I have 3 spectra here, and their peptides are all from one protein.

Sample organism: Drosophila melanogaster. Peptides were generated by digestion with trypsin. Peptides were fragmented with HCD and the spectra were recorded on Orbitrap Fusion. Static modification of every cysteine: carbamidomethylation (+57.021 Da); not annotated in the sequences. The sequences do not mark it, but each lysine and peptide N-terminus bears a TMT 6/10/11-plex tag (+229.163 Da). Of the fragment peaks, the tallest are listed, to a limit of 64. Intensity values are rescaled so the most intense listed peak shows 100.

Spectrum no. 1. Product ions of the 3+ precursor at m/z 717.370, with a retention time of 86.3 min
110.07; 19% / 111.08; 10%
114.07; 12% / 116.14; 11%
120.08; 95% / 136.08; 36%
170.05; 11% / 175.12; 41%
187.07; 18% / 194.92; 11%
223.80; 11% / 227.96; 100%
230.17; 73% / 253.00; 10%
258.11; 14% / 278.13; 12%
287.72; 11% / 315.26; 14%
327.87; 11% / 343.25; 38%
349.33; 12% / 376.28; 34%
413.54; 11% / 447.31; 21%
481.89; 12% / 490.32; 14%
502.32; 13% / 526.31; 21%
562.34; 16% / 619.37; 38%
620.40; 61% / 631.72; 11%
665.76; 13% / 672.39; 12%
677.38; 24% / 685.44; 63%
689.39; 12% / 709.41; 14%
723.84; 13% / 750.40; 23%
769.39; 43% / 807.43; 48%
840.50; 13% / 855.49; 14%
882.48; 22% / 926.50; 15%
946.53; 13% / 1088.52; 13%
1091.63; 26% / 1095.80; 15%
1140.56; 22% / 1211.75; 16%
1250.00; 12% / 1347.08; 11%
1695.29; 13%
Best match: LFEMGFGEQLNETLHR
Match confidence: high
Identified fragments: 110.07 -> imm H | 120.08 -> imm F | 175.12 -> y1 | 230.17 -> cleaved tag | 315.26 -> a1 | 343.25 -> b1 | 490.32 -> b2 | 526.31 -> y4 | 619.37 -> b3 | 750.40 -> b4 | 769.39 -> y6 | 807.43 -> b5 | 882.48 -> y7 | 1140.56 -> b8

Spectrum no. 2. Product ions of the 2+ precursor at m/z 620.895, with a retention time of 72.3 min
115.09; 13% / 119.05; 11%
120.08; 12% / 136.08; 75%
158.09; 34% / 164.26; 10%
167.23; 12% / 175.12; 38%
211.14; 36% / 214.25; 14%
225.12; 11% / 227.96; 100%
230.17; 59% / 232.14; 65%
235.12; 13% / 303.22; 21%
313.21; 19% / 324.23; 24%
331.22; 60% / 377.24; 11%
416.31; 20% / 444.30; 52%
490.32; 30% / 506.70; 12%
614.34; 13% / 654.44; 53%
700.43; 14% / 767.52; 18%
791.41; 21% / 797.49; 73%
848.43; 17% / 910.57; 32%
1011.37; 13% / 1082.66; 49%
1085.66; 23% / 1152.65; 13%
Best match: TIPLILEGR
Match confidence: high
Identified fragments: 158.09 -> y1-NH3 | 175.12 -> y1 | 211.14 -> internal IP | 230.17 -> cleaved tag | 232.14 -> y2 | 303.22 -> a1 | 324.23 -> internal IPL | 331.22 -> b1 | 416.31 -> a2 | 444.30 -> b2 | 654.44 -> b4 | 700.43 -> y6 | 767.52 -> b5 | 797.49 -> y7 | 910.57 -> y8

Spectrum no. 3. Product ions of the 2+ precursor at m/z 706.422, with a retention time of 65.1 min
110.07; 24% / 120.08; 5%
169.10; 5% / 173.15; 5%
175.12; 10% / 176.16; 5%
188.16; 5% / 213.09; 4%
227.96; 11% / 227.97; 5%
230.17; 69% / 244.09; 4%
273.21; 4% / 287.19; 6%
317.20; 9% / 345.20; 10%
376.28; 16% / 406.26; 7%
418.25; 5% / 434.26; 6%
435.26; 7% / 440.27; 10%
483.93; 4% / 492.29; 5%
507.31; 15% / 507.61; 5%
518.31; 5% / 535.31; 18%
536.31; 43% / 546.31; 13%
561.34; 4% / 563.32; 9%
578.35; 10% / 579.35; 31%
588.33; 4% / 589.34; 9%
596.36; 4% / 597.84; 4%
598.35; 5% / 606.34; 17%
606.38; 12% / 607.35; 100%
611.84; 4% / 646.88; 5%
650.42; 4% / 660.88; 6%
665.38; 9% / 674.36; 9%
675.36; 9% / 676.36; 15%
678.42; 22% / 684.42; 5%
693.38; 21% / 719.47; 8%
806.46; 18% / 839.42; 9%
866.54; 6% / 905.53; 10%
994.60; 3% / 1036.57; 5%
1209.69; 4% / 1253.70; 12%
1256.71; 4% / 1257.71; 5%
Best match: STQFIVMK
Match confidence: high
Identified fragments: 120.08 -> imm F | 230.17 -> cleaved tag | 317.20 -> b1 | 376.28 -> y1 | 418.25 -> b2 | 507.31 -> y2 | 546.31 -> b3 | 606.38 -> y3 | 665.38 -> a4 | 693.38 -> b4 | 719.47 -> y4 | 806.46 -> b5 | 866.54 -> y5 | 905.53 -> b6 | 994.60 -> y6 | 1036.57 -> b7

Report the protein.
ATP-dependent RNA helicase DDX54 (CG6994, Q8SY39).

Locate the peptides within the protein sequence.
TIPLILEGR (69-77), LFEMGFGEQLNETLHR (195-210), STQFIVMK (539-546).

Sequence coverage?
Covered residues: 33/827 (4%).